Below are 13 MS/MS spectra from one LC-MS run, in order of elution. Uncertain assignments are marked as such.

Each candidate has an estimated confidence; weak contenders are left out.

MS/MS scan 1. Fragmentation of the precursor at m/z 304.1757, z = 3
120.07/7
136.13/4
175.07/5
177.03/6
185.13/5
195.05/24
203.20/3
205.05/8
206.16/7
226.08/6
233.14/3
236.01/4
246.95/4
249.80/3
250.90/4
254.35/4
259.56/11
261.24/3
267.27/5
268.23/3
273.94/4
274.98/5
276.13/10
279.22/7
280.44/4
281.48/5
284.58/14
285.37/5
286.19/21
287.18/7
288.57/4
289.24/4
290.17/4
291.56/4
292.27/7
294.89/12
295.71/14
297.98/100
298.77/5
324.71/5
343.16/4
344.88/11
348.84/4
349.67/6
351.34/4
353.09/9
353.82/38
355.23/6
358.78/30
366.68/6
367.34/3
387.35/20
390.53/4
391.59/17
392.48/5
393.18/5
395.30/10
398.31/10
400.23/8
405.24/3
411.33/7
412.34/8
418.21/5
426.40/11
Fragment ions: 185.13 = y(1) +R(+10.01); 297.98 = y(2) +I; 411.33 = y(3) +I; 353.82 = y(6)²⁺ +TGH; 205.05 = b(2) +GF; 120.07 = F immonium
Match: GFTGHIIR(+10.01)
Conf.: highly likely
Modified residues: a heavy SILAC label on R8
Elemental formula: C35[13C]6H65N9[15N]4O10
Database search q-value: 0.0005
Protein match: FeS assembly protein SufD (sufD, A0A0H3KFA1)
Protein's organism: Staphylococcus aureus
Measured neutral mass: 909.505 Da
Order taken from the database: G1-F2, T3-H5

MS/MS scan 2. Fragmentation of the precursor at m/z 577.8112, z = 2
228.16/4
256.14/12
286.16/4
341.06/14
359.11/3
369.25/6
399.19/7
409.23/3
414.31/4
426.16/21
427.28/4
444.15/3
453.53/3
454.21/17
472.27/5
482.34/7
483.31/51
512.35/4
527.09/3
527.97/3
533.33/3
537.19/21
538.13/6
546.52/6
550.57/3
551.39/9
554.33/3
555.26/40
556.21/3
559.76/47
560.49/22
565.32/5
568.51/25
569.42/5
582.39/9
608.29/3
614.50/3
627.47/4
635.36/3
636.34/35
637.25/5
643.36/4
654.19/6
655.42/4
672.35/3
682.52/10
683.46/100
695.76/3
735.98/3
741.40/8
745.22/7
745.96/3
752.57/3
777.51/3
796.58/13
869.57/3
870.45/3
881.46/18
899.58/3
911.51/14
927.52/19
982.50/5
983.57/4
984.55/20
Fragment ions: 256.14 = y(2) +TK(+8.01); 369.25 = y(3) +I; 483.31 = y(4) +N; 582.39 = y(5) +V; 683.46 = y(6) +T; 796.58 = y(7) +L; 911.51 = y(8) +D; 359.11 = b(3) +END; 472.27 = b(4) +L; 672.35 = b(6) +TV; 899.58 = b(8) +NI; 565.32 = y(5)-NH3; 341.06 = b(3)-H2O; 454.21 = b(4)-H2O; 555.26 = b(5)-H2O; 881.46 = b(8)-H2O; 982.50 = b(9)-H2O; 444.15 = a(4)
Match: ENDLTVNITK(+8.01)
Conf.: almost certain
Modified residues: a heavy SILAC label on K10
Elemental formula: C42[13C]6H83N11[15N]2O19
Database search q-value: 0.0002
Protein match: Large ribosomal subunit assembly factor BipA (bipA, A0A0H3KC48)
Protein's organism: Staphylococcus aureus
Measured neutral mass: 1153.608 Da
Order taken from the database: E1-N2, T9-K10

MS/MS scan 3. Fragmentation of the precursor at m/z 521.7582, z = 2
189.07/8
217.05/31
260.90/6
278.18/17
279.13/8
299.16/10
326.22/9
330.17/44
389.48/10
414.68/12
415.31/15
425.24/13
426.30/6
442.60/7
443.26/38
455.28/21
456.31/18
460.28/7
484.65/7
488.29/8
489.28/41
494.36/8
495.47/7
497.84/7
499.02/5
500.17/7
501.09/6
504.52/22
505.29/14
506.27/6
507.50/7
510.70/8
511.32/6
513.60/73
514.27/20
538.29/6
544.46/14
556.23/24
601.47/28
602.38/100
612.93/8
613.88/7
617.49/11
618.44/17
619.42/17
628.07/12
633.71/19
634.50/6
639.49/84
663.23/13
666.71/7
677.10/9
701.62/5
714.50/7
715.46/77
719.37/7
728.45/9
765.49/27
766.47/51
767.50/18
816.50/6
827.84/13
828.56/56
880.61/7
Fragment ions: 299.16 = y(3) +SGK(+8.01); 455.28 = y(5) +GV; 618.44 = y(6) +Y; 765.49 = y(7) +F; 278.18 = b(2) +YN; 425.24 = b(3) +F; 601.47 = y(6)-NH3
Match: YNFYGVSGK(+8.01)
Conf.: about even
Measured neutral mass: 1041.502 Da

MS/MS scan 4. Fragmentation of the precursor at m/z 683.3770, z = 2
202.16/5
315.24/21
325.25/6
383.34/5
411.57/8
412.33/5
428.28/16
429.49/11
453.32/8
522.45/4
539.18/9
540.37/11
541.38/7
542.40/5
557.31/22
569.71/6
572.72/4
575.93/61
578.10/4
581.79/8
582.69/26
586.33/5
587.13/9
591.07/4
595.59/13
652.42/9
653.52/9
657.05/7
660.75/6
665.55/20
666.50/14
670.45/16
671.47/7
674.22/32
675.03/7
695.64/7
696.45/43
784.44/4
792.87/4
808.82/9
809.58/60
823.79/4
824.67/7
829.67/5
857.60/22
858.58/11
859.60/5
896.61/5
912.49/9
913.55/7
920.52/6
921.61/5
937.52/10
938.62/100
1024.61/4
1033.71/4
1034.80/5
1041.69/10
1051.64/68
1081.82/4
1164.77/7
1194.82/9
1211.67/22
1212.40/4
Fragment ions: 325.25 = y(3) +GIK(+8.01); 453.32 = y(4) +Q; 696.45 = y(6) +NE; 809.58 = y(7) +L; 938.62 = y(8) +E; 1051.64 = y(9) +L; 1164.77 = y(10) +I; 202.16 = b(2) +SN; 315.24 = b(3) +I; 428.28 = b(4) +L; 557.31 = b(5) +E; 670.45 = b(6) +L; 784.44 = b(7) +N; 913.55 = b(8) +E; 1041.69 = b(9) +Q; 1211.67 = b(11) +GI; 920.52 = y(8)-H2O; 1033.71 = y(9)-H2O; 540.37 = b(5)-NH3; 652.42 = b(6)-H2O; 896.61 = b(8)-NH3; 1024.61 = b(9)-NH3; 674.22 = prec-H2O²⁺; 671.47 = b(6) isotope
Match: SNILELNEQGIK(+8.01)
Conf.: almost certain
Modified residues: a heavy SILAC label on K12
Elemental formula: C52[13C]6H100N14[15N]2O21
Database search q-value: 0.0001
Protein match: Fructose-bisphosphate aldolase class 1 (fda, A6QK93)
Protein's organism: Staphylococcus aureus
Measured neutral mass: 1364.739 Da
Order taken from the database: S1-N2, G10-I11

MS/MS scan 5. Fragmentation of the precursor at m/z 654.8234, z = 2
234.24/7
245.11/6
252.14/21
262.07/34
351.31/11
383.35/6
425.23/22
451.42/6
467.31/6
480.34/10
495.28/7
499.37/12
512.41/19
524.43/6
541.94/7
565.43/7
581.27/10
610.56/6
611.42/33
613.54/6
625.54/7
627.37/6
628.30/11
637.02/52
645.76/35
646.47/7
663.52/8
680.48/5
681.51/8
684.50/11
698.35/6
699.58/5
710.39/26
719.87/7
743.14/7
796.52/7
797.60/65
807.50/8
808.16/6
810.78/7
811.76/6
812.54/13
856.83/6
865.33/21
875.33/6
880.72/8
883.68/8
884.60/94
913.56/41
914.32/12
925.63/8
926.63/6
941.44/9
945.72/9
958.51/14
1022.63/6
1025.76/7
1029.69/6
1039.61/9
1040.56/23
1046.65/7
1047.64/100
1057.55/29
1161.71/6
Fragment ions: 252.14 = y(2) +PK(+8.01); 351.31 = y(3) +V; 480.34 = y(4) +E; 611.42 = y(5) +M; 710.39 = y(6) +V; 797.60 = y(7) +S; 884.60 = y(8) +S; 1047.64 = y(9) +Y; 524.43 = y(9)²⁺; 1161.71 = y(10) +N; 262.07 = b(2) +FN; 425.23 = b(3) +Y; 512.41 = b(4) +S; 698.35 = b(6) +SV; 958.51 = b(8) +ME; 1057.55 = b(9) +V; 245.11 = b(2)-NH3; 495.28 = b(4)-NH3; 581.27 = b(5)-H2O; 680.48 = b(6)-H2O; 941.44 = b(8)-NH3; 1039.61 = b(9)-H2O; 1040.56 = b(9)-NH3; 645.76 = prec-H2O²⁺
Match: FNYSSVMEVPK(+8.01)
Conf.: almost certain
Modified residues: a heavy SILAC label on K11
Elemental formula: C53[13C]6H89N11[15N]2O18S
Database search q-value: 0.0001
Protein match: Large ribosomal subunit protein uL5 (rplE, A6QJ80)
Protein's organism: Staphylococcus aureus
Measured neutral mass: 1307.632 Da
Order taken from the database: P10-K11

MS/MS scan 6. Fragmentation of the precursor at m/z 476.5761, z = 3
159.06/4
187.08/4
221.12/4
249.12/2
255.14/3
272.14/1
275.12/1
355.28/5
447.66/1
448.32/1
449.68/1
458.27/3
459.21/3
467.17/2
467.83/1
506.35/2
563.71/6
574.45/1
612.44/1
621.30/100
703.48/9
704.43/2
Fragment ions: 506.35 = y(8)²⁺; 563.71 = y(9)²⁺ +D; 621.30 = y(10)²⁺ +D; 187.08 = b(2) +SV; 159.06 = a(2)
Match: SVDDIEGYLK(+8.01)DR(+10.01)
Conf.: highly likely
Modified residues: a heavy SILAC label on K10 and a heavy SILAC label on R12
Elemental formula: C48[13C]12H96N10[15N]6O23
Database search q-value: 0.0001
Protein match: ABC transporter, substrate-binding protein (NWMN_0173, A0A0H3KDN6)
Protein's organism: Staphylococcus aureus
Measured neutral mass: 1426.706 Da
Order taken from the database: S1-V2, I5-R12

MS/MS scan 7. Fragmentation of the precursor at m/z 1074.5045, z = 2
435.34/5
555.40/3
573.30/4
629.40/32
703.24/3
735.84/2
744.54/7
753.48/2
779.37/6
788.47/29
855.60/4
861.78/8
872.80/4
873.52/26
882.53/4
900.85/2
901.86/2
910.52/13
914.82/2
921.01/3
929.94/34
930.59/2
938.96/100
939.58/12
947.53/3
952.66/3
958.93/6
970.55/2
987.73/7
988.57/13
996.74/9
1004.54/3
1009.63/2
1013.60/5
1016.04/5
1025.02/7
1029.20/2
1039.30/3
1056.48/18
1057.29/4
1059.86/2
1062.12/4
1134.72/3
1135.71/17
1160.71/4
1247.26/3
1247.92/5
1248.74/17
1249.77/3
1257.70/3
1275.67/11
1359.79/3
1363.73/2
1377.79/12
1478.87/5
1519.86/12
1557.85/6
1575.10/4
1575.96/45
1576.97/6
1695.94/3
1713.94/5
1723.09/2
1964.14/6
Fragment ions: 435.34 = y(3) +HIR(+10.01); 629.40 = y(5) +GH; 744.54 = y(6) +D; 873.52 = y(7) +E; 988.57 = y(8) +D; 1135.71 = y(9) +F; 1248.74 = y(10) +L; 1377.79 = y(11) +E; 1478.87 = y(12) +T; 1575.96 = y(13) +P; 788.47 = y(13)²⁺; 1723.09 = y(14) +F; 910.52 = y(15)²⁺ +P; 938.96 = y(16)²⁺ +G; 996.74 = y(17)²⁺ +D; 1025.02 = y(18)²⁺ +G; 573.30 = b(6); 1013.60 = b(10); 1160.71 = b(11) +F; 1275.67 = b(12) +D; 1519.86 = b(14) +ED; 1713.94 = b(16) +GH; 1964.14 = b(18) +HI; 855.60 = y(7)-H2O; 970.55 = y(8)-H2O; 1359.79 = y(11)-H2O; 1557.85 = y(13)-H2O; 929.94 = y(16)-H2O²⁺; 753.48 = b(8)-H2O; 882.53 = b(9)-H2O; 1257.70 = b(12)-H2O; 1695.94 = b(16)-H2O; 1249.77 = y(10) isotope
Match: VGDGPFPTELFDEDGHHIR(+10.01)
Conf.: almost certain
Modified residues: a heavy SILAC label on R19
Elemental formula: C89[13C]6H136N22[15N]4O31
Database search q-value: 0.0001
Protein match: Adenylosuccinate synthetase (purA, P65884)
Protein's organism: Staphylococcus aureus
Measured neutral mass: 2146.994 Da
Order taken from the database: G15-H16, H17-I18

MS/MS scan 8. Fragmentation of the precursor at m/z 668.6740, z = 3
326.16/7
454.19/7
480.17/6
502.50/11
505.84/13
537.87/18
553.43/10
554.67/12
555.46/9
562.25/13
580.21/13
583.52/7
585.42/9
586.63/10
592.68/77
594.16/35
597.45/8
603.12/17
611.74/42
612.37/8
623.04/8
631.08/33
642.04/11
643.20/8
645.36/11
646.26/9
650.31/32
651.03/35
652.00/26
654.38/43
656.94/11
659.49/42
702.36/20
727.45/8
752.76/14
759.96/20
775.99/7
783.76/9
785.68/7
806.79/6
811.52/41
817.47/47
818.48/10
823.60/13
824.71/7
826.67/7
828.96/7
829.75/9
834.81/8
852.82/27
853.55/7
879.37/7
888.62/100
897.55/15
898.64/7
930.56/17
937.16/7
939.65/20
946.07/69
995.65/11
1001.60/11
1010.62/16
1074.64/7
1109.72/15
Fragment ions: 454.19 = y(3) +LWK(+8.01); 702.36 = y(5) +FT; 817.47 = y(6) +D; 930.56 = y(7) +L; 1001.60 = y(8) +A; 759.96 = y(12)²⁺; 852.82 = y(14)²⁺ +GE; 888.62 = y(15)²⁺ +A; 592.68 = y(15)³⁺; 946.07 = y(16)²⁺ +D; 631.08 = y(16)³⁺; 502.50 = b(9)²⁺; 1074.64 = b(10) +A; 537.87 = b(10)²⁺; 594.16 = b(11)²⁺ +L; 775.99 = b(14)²⁺ +DFT; 937.16 = y(16)-H2O²⁺; 585.42 = b(11)-H2O²⁺; 823.60 = b(15)-H2O²⁺; 818.48 = y(6) isotope
Match: IDAGEHK(+8.01)EDALDFTLWK(+8.01)
Conf.: almost certain
Modified residues: a heavy SILAC label on K7 and a heavy SILAC label on K17
Elemental formula: C78[13C]12H134N18[15N]4O29
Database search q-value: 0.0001
Protein match: Cysteine--tRNA ligase (cysS, A6QEI2)
Protein's organism: Staphylococcus aureus
Measured neutral mass: 2003.000 Da
Order taken from the database: G4-E5, H6-D9, F13-T14, L15-K17

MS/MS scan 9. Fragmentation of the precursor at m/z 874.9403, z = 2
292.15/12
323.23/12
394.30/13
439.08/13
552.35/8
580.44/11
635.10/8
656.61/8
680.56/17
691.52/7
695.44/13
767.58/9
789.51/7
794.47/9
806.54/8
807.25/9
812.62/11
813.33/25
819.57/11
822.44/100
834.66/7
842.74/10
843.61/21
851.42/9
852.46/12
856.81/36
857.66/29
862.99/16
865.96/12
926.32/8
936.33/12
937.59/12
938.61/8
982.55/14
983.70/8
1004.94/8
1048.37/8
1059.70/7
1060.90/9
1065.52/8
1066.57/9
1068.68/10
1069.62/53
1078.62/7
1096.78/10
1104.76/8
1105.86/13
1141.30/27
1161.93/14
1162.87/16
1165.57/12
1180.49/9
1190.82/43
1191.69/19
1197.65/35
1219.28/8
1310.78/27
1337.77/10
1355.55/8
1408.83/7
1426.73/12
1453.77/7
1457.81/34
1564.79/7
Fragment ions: 323.23 = y(3) +PAK(+8.01); 394.30 = y(4) +A; 580.44 = y(6) +SV; 695.44 = y(7) +D; 982.55 = y(9) +TW; 1069.62 = y(10) +S; 1197.65 = y(11) +Q; 1310.78 = y(12) +L; 1457.81 = y(13) +F; 292.15 = b(2) +YQ; 552.35 = b(4) +FL; 1355.55 = b(11); 1426.73 = b(12) +A; 851.42 = b(7)-NH3; 1408.83 = b(12)-H2O; 865.96 = prec-H2O²⁺; 983.70 = y(9) isotope
Match: YQFLQSTWDSVAPAK(+8.01)
Conf.: almost certain
Modified residues: a heavy SILAC label on K15
Elemental formula: C75[13C]6H117N17[15N]2O24
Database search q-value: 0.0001
Protein match: Probable transglycosylase SceD (sceD, A6QIT9)
Protein's organism: Staphylococcus aureus
Measured neutral mass: 1747.866 Da
Order taken from the database: Y1-Q2, T7-W8, S10-V11, P13-K15

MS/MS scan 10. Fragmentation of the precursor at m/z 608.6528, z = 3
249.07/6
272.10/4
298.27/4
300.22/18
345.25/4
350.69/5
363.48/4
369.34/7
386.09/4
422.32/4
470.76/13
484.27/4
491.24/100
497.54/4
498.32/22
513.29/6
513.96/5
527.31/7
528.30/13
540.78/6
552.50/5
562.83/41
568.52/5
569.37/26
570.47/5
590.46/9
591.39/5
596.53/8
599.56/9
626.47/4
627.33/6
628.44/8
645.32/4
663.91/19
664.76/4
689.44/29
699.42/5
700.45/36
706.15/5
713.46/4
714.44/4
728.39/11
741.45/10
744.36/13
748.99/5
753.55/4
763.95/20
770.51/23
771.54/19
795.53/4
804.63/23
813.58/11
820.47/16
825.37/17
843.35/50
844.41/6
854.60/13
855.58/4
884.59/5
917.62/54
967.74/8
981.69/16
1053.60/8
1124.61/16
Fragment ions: 298.27 = y(2) +LR(+10.01); 369.34 = y(3) +A; 498.32 = y(4) +E; 569.37 = y(5) +A; 700.45 = y(6) +M; 350.69 = y(6)²⁺; 884.59 = y(8) +LA; 981.69 = y(9) +P; 491.24 = y(9)²⁺; 540.78 = y(10)²⁺ +V; 713.46 = y(13)²⁺ +ESE; 748.99 = y(14)²⁺ +A; 813.58 = y(15)²⁺ +E; 528.30 = b(5); 744.36 = b(7) +SE; 843.35 = b(8) +V; 422.32 = b(8)²⁺; 470.76 = b(9)²⁺ +P; 1053.60 = b(10) +L; 527.31 = b(10)²⁺; 1124.61 = b(11) +A; 562.83 = b(11)²⁺; 628.44 = b(12)²⁺ +M; 663.91 = b(13)²⁺ +A; 728.39 = b(14)²⁺ +E; 763.95 = b(15)²⁺ +A; 820.47 = b(16)²⁺ +L; 596.53 = y(11)-H2O²⁺; 804.63 = y(15)-H2O²⁺; 300.22 = a(3); 570.47 = y(5) isotope; 844.41 = b(8) isotope
Match: VVEAESEVPLAMAEALR(+10.01)
Conf.: almost certain
Modified residues: a heavy SILAC label on R17
Elemental formula: C72[13C]6H132N16[15N]4O27S
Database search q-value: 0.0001
Protein match: Flotillin-like protein FloA (floA, A6QHB6)
Protein's organism: Staphylococcus aureus
Measured neutral mass: 1822.937 Da
Order taken from the database: S6-E7

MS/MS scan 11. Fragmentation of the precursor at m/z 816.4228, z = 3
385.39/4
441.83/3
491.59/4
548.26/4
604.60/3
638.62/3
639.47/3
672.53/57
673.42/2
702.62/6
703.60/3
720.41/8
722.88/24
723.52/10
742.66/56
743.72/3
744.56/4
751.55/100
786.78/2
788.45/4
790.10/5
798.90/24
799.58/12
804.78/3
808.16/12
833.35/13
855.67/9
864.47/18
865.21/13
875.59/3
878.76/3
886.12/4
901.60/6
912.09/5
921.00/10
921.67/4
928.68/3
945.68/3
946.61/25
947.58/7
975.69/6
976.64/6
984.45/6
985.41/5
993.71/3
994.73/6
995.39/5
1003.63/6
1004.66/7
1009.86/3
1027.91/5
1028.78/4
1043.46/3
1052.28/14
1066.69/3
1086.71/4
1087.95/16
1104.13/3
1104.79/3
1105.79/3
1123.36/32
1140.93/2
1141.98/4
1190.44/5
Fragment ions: 672.53 = y(12)²⁺; 722.88 = y(13)²⁺ +T; 751.55 = y(14)²⁺ +G; 808.16 = y(15)²⁺ +L; 864.47 = y(16)²⁺ +I; 921.00 = y(17)²⁺ +L; 994.73 = y(18)²⁺ +F; 1052.28 = y(19)²⁺ +D; 1087.95 = y(20)²⁺ +A; 1123.36 = y(21)²⁺ +A; 720.41 = b(7); 833.35 = b(8) +I; 946.61 = b(9) +L; 1003.63 = b(10) +G; 742.66 = y(14)-H2O²⁺; 855.67 = y(16)-H2O²⁺; 947.58 = b(9) isotope
Match: AMAADFLILGTPNYHGSYSGILK(+8.01)
Conf.: almost certain
Modified residues: a heavy SILAC label on K23
Elemental formula: C106[13C]6H171N25[15N]2O32S
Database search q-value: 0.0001
Measured neutral mass: 2446.247 Da
Order taken from the database: A1-M2, P12-K23

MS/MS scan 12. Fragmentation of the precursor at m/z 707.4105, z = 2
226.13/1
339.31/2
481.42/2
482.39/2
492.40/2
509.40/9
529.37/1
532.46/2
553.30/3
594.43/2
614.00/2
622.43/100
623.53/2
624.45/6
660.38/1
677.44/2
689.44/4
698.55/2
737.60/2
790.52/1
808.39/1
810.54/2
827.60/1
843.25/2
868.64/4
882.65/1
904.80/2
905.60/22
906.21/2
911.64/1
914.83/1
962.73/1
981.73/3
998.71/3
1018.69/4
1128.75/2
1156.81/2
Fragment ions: 905.60 = y(7); 1018.69 = y(8) +L; 622.43 = y(10)²⁺ +PQ; 509.40 = b(5); 481.42 = a(5)
Match: GLPQLPYISFLR(+10.01)
Conf.: highly likely
Modified residues: a heavy SILAC label on R12
Elemental formula: C62[13C]6H106N12[15N]4O16
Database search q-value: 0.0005
Protein match: D-alanine--D-alanine ligase (ddl, A6QIS7)
Protein's organism: Staphylococcus aureus
Measured neutral mass: 1412.806 Da
Order taken from the database: G1-L2, P3-Q4, P6-R12

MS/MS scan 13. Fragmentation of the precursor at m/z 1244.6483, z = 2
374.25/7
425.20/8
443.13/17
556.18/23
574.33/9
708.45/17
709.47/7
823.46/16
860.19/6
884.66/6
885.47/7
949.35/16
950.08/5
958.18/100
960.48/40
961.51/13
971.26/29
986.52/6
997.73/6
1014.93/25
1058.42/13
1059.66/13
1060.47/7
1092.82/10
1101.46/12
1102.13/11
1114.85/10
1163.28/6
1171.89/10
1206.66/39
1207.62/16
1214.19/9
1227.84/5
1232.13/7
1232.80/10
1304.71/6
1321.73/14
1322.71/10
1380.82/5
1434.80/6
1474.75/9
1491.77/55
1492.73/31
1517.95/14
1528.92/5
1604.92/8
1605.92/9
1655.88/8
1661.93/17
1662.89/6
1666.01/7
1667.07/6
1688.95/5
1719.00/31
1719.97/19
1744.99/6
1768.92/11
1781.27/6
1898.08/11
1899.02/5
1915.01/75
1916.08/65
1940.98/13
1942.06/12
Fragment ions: 708.45 = y(6); 823.46 = y(7) +D; 960.48 = y(8) +H; 1059.66 = y(9) +V; 1206.66 = y(10) +F; 1321.73 = y(11) +D; 1434.80 = y(12) +L; 1491.77 = y(13) +G; 1604.92 = y(14) +I; 1661.93 = y(15) +G; 1719.00 = y(16) +G; 860.19 = y(16)²⁺; 1915.01 = y(18) +PV; 958.18 = y(18)²⁺; 1014.93 = y(19)²⁺ +L; 574.33 = b(5); 884.66 = b(9); 997.73 = b(10) +I; 1528.92 = b(15); 1666.01 = b(16) +H; 1171.89 = b(22)²⁺; 1304.71 = y(11)-NH3; 1474.75 = y(13)-NH3; 1898.08 = y(18)-NH3; 1092.82 = y(21)-H2O²⁺; 1058.42 = y(20)²⁺ or b(20)²⁺; 709.47 = y(6) isotope; 961.51 = y(8) isotope; 1060.47 = y(9) isotope; 1207.62 = y(10) isotope; 1322.71 = y(11) isotope; 1492.73 = y(13) isotope; 1605.92 = y(14) isotope; 1662.89 = y(15) isotope; 1667.07 = b(16) isotope; 1719.97 = y(16) isotope; 1899.02 = y(18)-NH3 isotope; 1916.08 = y(18) isotope
Match: (+26.02)-FLSSLPVGGIGLDFVHDNGYNLK
Conf.: about even
Runners-up: (+26.02)-FLSSLPVGGLGLDFVHDNGYNLK (about even)
Measured neutral mass: 2487.282 Da

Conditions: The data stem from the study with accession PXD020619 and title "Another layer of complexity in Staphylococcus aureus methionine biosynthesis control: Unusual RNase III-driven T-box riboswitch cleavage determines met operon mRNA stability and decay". The analysed material came from Staphylococcus aureus subsp. aureus str. Newman. Proteins were subjected to digestion with trypsin. The fragments were produced by CID. Fragment masses are of low resolution, good to about 0.5 m/z.